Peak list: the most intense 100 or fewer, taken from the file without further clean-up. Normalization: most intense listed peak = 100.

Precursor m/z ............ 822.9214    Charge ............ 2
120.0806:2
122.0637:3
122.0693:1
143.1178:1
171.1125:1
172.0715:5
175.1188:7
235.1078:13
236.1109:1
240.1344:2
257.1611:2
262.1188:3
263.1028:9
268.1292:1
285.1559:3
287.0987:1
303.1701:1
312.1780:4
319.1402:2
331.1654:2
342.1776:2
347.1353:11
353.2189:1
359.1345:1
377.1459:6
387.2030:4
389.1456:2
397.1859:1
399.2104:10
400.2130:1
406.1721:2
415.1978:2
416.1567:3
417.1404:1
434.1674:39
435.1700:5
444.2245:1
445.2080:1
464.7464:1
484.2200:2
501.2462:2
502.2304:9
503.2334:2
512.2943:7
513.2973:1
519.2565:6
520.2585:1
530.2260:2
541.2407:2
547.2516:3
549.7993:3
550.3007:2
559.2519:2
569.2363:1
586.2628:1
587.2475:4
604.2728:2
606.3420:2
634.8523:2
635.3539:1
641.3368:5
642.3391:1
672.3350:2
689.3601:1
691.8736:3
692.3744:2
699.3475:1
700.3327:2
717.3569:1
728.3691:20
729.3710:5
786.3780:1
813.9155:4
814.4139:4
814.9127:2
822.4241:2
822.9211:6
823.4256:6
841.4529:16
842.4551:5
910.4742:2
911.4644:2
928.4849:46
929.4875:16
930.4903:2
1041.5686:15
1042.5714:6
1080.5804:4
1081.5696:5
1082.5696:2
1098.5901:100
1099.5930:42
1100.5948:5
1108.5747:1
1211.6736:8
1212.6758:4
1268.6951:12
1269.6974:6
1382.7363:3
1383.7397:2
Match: DFNGIGLSLSEISHR, probability 0.99
Molecular formula: C71H113N21O24
Precursor mass error: +0.9 ppm
Bonds covered: 13 of 14
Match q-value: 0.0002
Taxon: Prevotella intermedia
Cleavage: one end was not made by the enzyme
Residues whose order the peaks leave open: D1-F2
Labelled peaks:
120.08: imm. F
143.12: GI-CO internal
171.11: GI internal
172.07: NG internal
175.12: y1
235.11: a2
236.11: a2+i
262.12: FN internal
263.10: b2
285.16: NGI internal
312.18: y2
319.14: FNG internal
342.18: NGIG internal
359.13: b3-H2O
377.15: b3
399.21: y3
400.21: y3+i
406.17: a4
416.16: b4-H2O
417.14: b4-NH3
434.17: b4
435.17: b4+i
464.75: y8(2+)
512.29: y4
513.30: y4+i
519.26: a5
520.26: a5+i
530.23: b5-NH3
547.25: b5
549.80: y10(2+)
550.30: y10(2+)+i
586.26: b6-H2O
587.25: b6-NH3
604.27: b6
606.34: y11(2+)
634.85: y12(2+)
635.35: y12(2+)+i
641.34: y5
642.34: y5+i
689.36: a7
691.87: y13(2+)
692.37: y13(2+)+i
699.35: b7-H2O
700.33: b7-NH3
717.36: b7
728.37: y6
729.37: y6+i
786.38: b8-H2O
813.92: precursor-H2O(2+)
814.41: precursor-H2O(2+)+i
814.91: precursor-H2O(2+)+2i
822.92: precursor(2+)
823.43: precursor(2+)+i
841.45: y7
842.46: y7+i
910.47: y8-H2O
911.46: y8-NH3
928.48: y8
929.49: y8+i
930.49: y8+2i
1041.57: y9
1042.57: y9+i
1080.58: y10-H2O
1081.57: y10-NH3
1082.57: y10-NH3+i
1098.59: y10
1099.59: y10+i
1100.59: y10+2i
1211.67: y11
1212.68: y11+i
1268.70: y12
1269.70: y12+i
1382.74: y13
1383.74: y13+i

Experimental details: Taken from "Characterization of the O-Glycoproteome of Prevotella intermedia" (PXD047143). Organism: Prevotella intermedia ATCC 25611 = DSM 20706. Sample details: strain: ATCC 25611. For digestion, trypsin was used. Fragmentation by HCD; spectra measured on Orbitrap Fusion Lumos.